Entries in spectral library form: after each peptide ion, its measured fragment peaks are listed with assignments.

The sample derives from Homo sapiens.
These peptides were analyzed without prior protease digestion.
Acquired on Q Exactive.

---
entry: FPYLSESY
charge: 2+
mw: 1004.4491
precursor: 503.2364
mzs: [1125.5696, 806.3801, 790.3955, 762.4025, 737.3492, 719.3400, 709.3516, 677.3156, 659.3025, 627.3387, 609.3209, 608.3097, 590.2937, 572.2725, 521.2776, 514.2488, 496.2415, 493.2821, 478.2270, 477.2099, 443.2288, 408.1913, 383.1569, 374.2077, 299.0617, 269.1131, 261.1235, 251.1025, 245.1281, 233.1289, 223.1078, 217.1336, 182.0812, 167.0553, 165.0546, 136.0759, 133.0859, 132.1020, 123.0445, 120.0765]
intensities: [6, 10, 5, 6, 11, 9, 6, 12, 7, 10, 5, 10, 14, 7, 16, 6, 8, 15, 5, 8, 5, 26, 5, 28, 16, 29, 27, 8, 18, 15, 11, 13, 84, 5, 48, 100, 5, 5, 5, 15]
label: [null, null, null, null, "b6", "b6-H2O", "a6", "internal PYLSES", null, null, null, "b5", "b5-H2O", null, "b4", null, null, "a4", null, null, null, "b3", null, "internal PYL", null, "y2", "internal PY", "y2-H2O", "b2", "internal PY-CO", null, "a2", "y1", null, null, "immonium Y", null, null, null, null]
ID confidence: 0.98

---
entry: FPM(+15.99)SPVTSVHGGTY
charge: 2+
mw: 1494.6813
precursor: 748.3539
mzs: [1495.6846, 1348.6187, 1284.6191, 1251.5542, 1233.5587, 1187.5608, 1104.5288, 1086.5322, 1017.5068, 999.4827, 934.4537, 920.4415, 822.3876, 821.3722, 739.3469, 720.3287, 716.8569, 716.3429, 675.3163, 665.8054, 648.8012, 634.3027, 621.3351, 607.2859, 534.2330, 492.7266, 479.1975, 415.1996, 392.1657, 379.1646, 332.1271, 245.1288, 245.0947, 235.0753, 217.1332, 213.1239, 152.0568, 136.0758, 136.0617, 120.0811]
intensities: [64, 58, 26, 18, 7, 22, 58, 9, 100, 9, 6, 7, 9, 20, 12, 10, 9, 11, 7, 6, 6, 7, 7, 6, 44, 17, 11, 8, 9, 7, 18, 9, 19, 8, 18, 11, 11, 7, 9, 11]
label: ["parent", "y13", "y13-CH4SO", "y12", "y12-H2O", "y12-CH4SO", "y11", "y11-H2O", "y10", "y10-H2O", null, "y9", null, "y8", "parent-H2O++", "y7", null, "parent-CH4SO++", "b6", "y13-H2O++", "b13-H2O++", null, "internal PVTSVH", "b12++", "y5", null, "b4", "b4-CH4SO", "b3", "y4-H2O", "internal PM(+15.99)S", "b2", "internal PM(+15.99)", "internal M(+15.99)S", "a2", null, null, "immonium Y", null, "immonium F"]
ID confidence: 0.99

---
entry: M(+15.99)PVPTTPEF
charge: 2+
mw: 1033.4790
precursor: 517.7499
mzs: [869.4056, 805.4077, 643.3098, 625.3013, 615.3154, 607.2911, 599.2860, 581.2728, 579.3153, 561.3019, 543.2800, 542.2635, 534.2547, 526.2502, 524.2538, 508.2396, 498.2527, 490.2291, 478.2618, 447.1866, 441.2173, 429.1819, 392.1813, 374.1722, 344.1636, 328.1504, 326.1523, 300.1553, 282.1447, 280.1656, 277.1180, 264.1343, 252.1338, 245.0949, 235.1079, 227.1023, 199.1075, 181.0972, 166.0862, 120.0755]
intensities: [20, 18, 79, 72, 6, 13, 19, 5, 11, 12, 4, 10, 5, 30, 10, 5, 6, 7, 5, 7, 5, 5, 43, 22, 100, 5, 5, 10, 17, 18, 21, 5, 7, 42, 4, 63, 34, 10, 83, 94]
label: ["b8", "b8-CH4SO", "b6", "b6-H2O", "a6", null, null, null, "b6-CH4SO", null, null, "b5", null, "internal PTTPE", "b5-H2O", null, null, null, "b5-CH4SO", null, "b4", null, "y3", "y3-H2O", "b3", "internal TPE", "b3-H2O", "internal PTT", "internal PTT-H2O", "b3-CH4SO", "y2-H2O", null, null, "b2", null, "internal PE", "internal PT", "b2-CH4SO", "y1", null]
ID confidence: 0.98

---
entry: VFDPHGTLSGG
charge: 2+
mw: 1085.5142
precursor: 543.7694
mzs: [1021.4447, 987.4595, 899.3535, 884.4150, 849.4208, 840.3856, 776.3952, 760.2867, 754.3538, 725.3582, 707.3441, 673.2548, 665.3629, 628.3047, 593.3030, 551.2815, 526.1934, 506.2747, 501.1657, 492.7673, 438.1998, 409.2119, 339.2021, 310.1060, 296.1277, 293.0795, 292.0967, 247.1444, 235.1197, 227.1028, 226.1187, 220.0926, 219.1494, 182.0480, 166.0863, 145.0608, 136.0760, 133.0609, 129.1019, 120.0737]
intensities: [15, 24, 18, 21, 11, 21, 21, 24, 17, 100, 28, 29, 11, 36, 22, 51, 10, 14, 13, 12, 12, 10, 10, 14, 12, 37, 14, 14, 16, 16, 24, 17, 65, 23, 10, 15, 13, 28, 12, 14]
label: [null, "y10", null, null, "b8-H2O", "y9", null, null, "b7", "y8", "y8-H2O", null, null, "y7", "internal PHGTLS", null, null, "internal PHGTL", null, null, null, null, null, null, null, null, null, "b2", "internal PH", null, null, "y3", "a2", null, null, "internal SG", null, "y2", null, null]
ID confidence: 0.99

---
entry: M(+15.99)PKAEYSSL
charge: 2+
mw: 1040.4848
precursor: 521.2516
mzs: [1042.4944, 910.3959, 895.4277, 893.4786, 892.3949, 846.3948, 828.3883, 823.3654, 805.3561, 759.3645, 741.3528, 736.3329, 733.3615, 721.0430, 716.3040, 712.2970, 708.3417, 692.9407, 676.3245, 672.3346, 625.2670, 573.2689, 493.3980, 442.7168, 417.0350, 344.9774, 333.1041, 301.0591, 299.0612, 270.1446, 226.1544, 219.1340, 201.1238, 181.0973, 175.0716, 173.1287, 136.0756, 132.1019, 129.1020, 120.0790]
intensities: [100, 19, 28, 15, 15, 20, 8, 28, 19, 39, 10, 29, 33, 13, 8, 9, 16, 19, 7, 24, 8, 15, 7, 12, 22, 7, 22, 66, 67, 14, 7, 54, 11, 8, 9, 11, 32, 36, 10, 10]
label: [null, "b8", null, null, "b8-H2O", "b8-CH4SO", null, "b7", "b7-H2O", "b7-CH4SO", null, "b6", null, null, null, null, "a6", null, null, "b6-CH4SO", null, "b5", null, null, null, null, null, null, null, null, null, "y2", "y2-H2O", "b2-CH4SO", null, null, "immonium Y", "y1", null, null]
ID confidence: 0.99